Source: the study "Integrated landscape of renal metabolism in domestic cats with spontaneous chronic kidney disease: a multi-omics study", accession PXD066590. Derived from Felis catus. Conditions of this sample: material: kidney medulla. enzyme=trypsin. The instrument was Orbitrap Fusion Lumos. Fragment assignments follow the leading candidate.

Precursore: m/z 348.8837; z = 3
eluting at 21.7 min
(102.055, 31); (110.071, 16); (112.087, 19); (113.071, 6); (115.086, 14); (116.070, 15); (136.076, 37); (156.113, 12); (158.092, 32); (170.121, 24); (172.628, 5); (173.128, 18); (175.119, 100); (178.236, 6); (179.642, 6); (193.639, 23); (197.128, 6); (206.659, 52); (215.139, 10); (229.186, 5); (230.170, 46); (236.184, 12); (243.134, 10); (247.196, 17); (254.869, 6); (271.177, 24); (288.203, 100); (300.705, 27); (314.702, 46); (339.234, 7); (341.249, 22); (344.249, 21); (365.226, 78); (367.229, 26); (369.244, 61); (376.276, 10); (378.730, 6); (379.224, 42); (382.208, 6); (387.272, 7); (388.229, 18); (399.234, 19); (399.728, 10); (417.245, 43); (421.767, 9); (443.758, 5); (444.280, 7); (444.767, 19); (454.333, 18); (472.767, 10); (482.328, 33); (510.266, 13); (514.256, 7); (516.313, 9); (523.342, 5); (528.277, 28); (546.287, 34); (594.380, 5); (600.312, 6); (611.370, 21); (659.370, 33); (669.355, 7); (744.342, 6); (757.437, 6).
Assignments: 175.119 = y1 +R | 288.203 = y2 +I | 417.245 = y3 +E | 314.702 = b4²⁺ | 757.437 = b5 +E | 379.224 = b5²⁺ | 158.092 = y1-NH3 | 271.177 = y2-NH3 | 399.234 = y3-H2O | 611.370 = b4-NH3 | 115.086 = a2 | 102.055 = immonium E | 112.087 = immonium R-NH3 | 230.170 = intact tag
Call: AAQK(tmt)EIR, 0.80; or none of these, 0.20